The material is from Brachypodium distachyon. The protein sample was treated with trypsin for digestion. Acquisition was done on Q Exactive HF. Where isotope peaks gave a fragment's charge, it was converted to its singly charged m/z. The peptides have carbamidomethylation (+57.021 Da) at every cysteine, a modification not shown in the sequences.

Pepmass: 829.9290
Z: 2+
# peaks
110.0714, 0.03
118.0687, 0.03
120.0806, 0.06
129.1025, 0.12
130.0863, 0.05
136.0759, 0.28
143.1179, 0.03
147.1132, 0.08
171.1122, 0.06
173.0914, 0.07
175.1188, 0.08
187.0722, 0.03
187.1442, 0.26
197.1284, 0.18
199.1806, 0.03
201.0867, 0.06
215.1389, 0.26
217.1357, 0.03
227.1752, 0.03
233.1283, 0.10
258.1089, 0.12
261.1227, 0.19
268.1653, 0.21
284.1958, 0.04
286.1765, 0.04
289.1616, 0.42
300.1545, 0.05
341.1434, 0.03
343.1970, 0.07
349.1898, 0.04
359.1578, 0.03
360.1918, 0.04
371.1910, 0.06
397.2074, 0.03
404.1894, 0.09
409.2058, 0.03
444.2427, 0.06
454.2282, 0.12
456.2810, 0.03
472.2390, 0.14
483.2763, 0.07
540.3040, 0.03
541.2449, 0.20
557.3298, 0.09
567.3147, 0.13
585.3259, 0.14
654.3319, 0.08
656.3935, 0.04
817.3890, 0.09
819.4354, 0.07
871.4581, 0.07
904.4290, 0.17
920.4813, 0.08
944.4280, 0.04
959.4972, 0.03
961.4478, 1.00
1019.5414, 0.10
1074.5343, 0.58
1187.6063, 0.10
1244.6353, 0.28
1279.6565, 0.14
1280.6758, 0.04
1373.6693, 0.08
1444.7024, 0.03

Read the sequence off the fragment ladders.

The precursor's neutral mass is 1657.843 Da, given m/z 829.9290 and charge 2+.

The y series is read from the C-terminus and starts from water plus a proton (19.018):
y1 175.1188: +156.1010 = R
y2 289.1616: +114.0428 = N
y3 404.1894: +115.0278 = D
y4 541.2449: +137.0555 = H
y5 654.3319: +113.0870 = L/I
y6 817.3890: +163.0571 = Y
y7 904.4290: +87.0400 = S
y8 961.4478: +57.0188 = G
y9 1074.5343: +113.0865 = L/I
y10 1187.6063: +113.0720 = L/I
y11 1244.6353: +57.0290 = G
y12 1373.6693: +129.0340 = E
y13 1444.7024: +71.0331 = A
MH+ exceeds the last y ion by 214.15, corresponding to a gap consistent with L/I + T

We read the b series from the N-terminus, starting from a proton (1.007):
b2 215.1389: +214.1316 = a gap consistent with L/I + T
b3 286.1765: +71.0376 = A
b? 472.2390: +186.0625 = a gap consistent with W, or A + D, or E + G
b? 585.3259: +113.0869 = L/I

That gives [gap 214.1316]AEGLLGSYLHDNR; these steps do not settle the rest. I and L are not distinguished.

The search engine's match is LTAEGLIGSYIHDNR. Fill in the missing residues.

- LT: calculated 214.132, observed 214.1316
Peptide mass: 1657.842 Da (calculated).

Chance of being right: 99%
Ion assignments: 175.12 = y1, 289.16 = y2, 404.19 = y3, 541.24 = y4, 654.33 = y5, 817.39 = y6, 904.43 = y7, 961.45 = y8, 1074.53 = y9, 1187.61 = y10, 1244.64 = y11, 1373.67 = y12, 1444.70 = y13, 215.14 = b2, 286.18 = b3, 472.24 = b5, 585.33 = b6, 944.43 = y8-NH3, 197.13 = b2-H2O, 268.17 = b3-H2O, 397.21 = b4-H2O, 454.23 = b5-H2O, 567.31 = b6-H2O, 187.14 = a2, 444.24 = a5, 557.33 = a6, 143.12 = GL-CO internal, 171.11 = GL internal, 173.09 = TA internal, 187.07 = EG internal, 199.18 = LI-CO internal, 201.09 = AE internal, 227.18 = LI internal, 258.11 = AEG internal, 284.20 = GLI internal, 300.15 = EGL internal, 359.16 = TAEG internal, 371.19 = AEGL internal, 110.07 = imm. H, 136.08 = imm. Y